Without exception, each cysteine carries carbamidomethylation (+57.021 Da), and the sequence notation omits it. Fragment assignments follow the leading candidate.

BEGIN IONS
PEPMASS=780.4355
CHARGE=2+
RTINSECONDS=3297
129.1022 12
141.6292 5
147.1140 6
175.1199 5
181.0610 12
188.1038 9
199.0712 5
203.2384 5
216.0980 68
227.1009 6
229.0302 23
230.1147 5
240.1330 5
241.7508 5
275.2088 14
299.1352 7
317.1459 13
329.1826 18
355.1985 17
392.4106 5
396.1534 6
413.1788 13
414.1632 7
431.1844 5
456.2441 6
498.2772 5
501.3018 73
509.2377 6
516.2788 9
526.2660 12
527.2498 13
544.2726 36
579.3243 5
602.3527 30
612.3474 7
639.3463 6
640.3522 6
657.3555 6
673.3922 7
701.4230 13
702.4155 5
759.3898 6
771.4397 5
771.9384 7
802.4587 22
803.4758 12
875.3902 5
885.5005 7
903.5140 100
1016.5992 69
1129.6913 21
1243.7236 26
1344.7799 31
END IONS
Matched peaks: y8 = 903.5140; y4 = 501.3018; y9 = 1016.5992; b2 = 216.0980; b5 = 544.2726; y12 = 1344.7799; y5 = 602.3527; y11 = 1243.7236; y7 = 802.4587; y10 = 1129.6913; int(TNL) = 329.1826; int(PEK) = 355.1985; y2 = 275.2088; b5-NH3 = 527.2498; b4-H2O = 413.1788; b3 = 317.1459; y6 = 701.4230; y1-H2O = 129.1022; b5-H2O = 526.2660; a5 = 516.2788; a2 = 188.1038; b4-NH3 = 414.1632; prec-H2O^2 M+1 = 771.9384; y8-H2O = 885.5005; b3-H2O = 299.1352; int(PE) = 227.1009; int(TPEK) = 456.2441; y1 = 147.1140; b6 = 657.3555; b6-H2O = 639.3463; int(QT) = 230.1147; prec-H2O^2 = 771.4397; b2-NH3 = 199.0712; b4 = 431.1844
Sequence: SQTNLITTVTPEKK
P(correct): 0.99
Modified residues: none | Precursor mass error: -0.1 ppm | Matched intensity: 84% | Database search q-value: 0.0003 | Protein: Band 4.1-like protein 3 (EPB41L3, Q9Y2J2) | Protein positions: 460-473 | Taxon: Homo sapiens | Neutral mass: 1558.856 Da | Cleavage: one end was not made by the enzyme

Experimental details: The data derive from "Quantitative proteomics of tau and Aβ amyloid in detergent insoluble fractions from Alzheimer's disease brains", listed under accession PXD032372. This sample is of Homo sapiens origin. Proteolytic enzyme: trypsin. MS/MS on Orbitrap Eclipse, fragmentation by HCD.